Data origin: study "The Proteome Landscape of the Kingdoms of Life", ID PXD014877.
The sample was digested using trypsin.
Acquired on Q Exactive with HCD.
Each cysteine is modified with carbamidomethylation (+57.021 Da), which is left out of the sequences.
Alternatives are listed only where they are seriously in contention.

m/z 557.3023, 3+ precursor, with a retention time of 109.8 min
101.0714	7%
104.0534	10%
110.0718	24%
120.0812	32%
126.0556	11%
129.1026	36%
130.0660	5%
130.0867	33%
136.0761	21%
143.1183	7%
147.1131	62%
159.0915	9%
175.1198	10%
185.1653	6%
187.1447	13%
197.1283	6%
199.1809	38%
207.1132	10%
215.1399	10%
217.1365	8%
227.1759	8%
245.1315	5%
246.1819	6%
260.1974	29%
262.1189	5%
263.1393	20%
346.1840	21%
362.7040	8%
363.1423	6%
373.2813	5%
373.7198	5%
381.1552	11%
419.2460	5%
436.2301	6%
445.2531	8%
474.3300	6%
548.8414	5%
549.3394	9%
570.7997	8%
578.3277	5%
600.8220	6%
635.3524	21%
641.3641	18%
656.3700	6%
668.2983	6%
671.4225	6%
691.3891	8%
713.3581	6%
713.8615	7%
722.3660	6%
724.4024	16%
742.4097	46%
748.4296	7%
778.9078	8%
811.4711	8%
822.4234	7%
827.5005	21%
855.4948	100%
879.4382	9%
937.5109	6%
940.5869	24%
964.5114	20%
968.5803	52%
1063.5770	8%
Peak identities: 147.11 -> y1 +K, 246.18 -> y2 +V, 578.33 -> y5 +GFQ, 635.35 -> y6 +G, 748.43 -> y7 +L, 964.51 -> y9 +SE, 1063.58 -> y10 +V, 600.82 -> y11²⁺ +H, 722.37 -> y13²⁺ +EN, 778.91 -> y14²⁺ +I, 227.18 -> b2 +LI, 129.10 -> y1-H2O, 130.09 -> y1-NH3, 713.36 -> y13-H2O²⁺, 199.18 -> a2, 262.12 -> internal GGF, 363.14 -> internal ENH-H2O, 381.16 -> internal ENH, 101.07 -> Imm-Q, 110.07 -> Imm-H, 120.08 -> Imm-F, 713.86 -> y13-H2O²⁺ iso1
Candidate peptides: {"LIENHVSELGGFQVK": "99%"}
Modifications: none
Elemental formula: C75H120N20O23
Monoisotopic mass: 1668.8835 Da
Error: +0.9 ppm
Explained intensity: 38%
Backbone bonds with an ion: 10 of 14
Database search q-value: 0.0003
From protein: Myosin phosphatase Rho-interacting protein (MPRIP, A0A8V0ZS46)
Position in protein: 1344-1358
Measured neutral mass: 1668.885 Da
Order taken from the database: E3-N4, S7-E8, G11-Q13